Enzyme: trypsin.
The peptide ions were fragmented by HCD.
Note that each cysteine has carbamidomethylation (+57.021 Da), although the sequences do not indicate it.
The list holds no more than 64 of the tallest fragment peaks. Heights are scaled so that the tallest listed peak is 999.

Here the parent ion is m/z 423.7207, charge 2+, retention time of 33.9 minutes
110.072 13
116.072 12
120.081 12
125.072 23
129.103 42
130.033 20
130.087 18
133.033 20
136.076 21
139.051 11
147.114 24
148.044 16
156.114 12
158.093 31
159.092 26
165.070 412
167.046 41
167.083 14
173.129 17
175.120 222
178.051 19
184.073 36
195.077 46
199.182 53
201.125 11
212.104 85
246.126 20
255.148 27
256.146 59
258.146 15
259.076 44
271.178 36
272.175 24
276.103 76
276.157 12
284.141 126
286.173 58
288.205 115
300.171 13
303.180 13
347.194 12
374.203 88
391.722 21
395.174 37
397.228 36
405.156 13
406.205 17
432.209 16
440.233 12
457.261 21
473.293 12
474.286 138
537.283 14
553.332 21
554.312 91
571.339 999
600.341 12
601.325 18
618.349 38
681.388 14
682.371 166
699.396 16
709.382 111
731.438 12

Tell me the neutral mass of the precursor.
Neutral mass: 845.427 Da; formula: (m/z − 1.00728) × 2.

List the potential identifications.
* M[+15.9949]QPWLR, 99%

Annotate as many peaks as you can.
571.339 → y4
175.120 → y1
682.371 → y5-NH3
474.286 → y3
284.141 → internal PW
288.205 → y2
554.312 → y4-NH3
212.104 → b2-CH4SO
276.103 → b2
256.146 → internal PW-CO
286.173 → y4++
259.076 → b2-NH3
271.178 → y2-NH3
397.228 → internal PWL
158.093 → y1-NH3
159.092 → imm(W)
272.175 → internal WL-CO
457.261 → y3-NH3
391.722 → precursor-CH4SO++
699.396 → y5
300.171 → internal WL

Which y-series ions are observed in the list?
y1, y2, y3, y4 and y5.

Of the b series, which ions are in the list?
b2.

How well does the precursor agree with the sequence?
Calc. m/z 423.7182, error +6.0 ppm.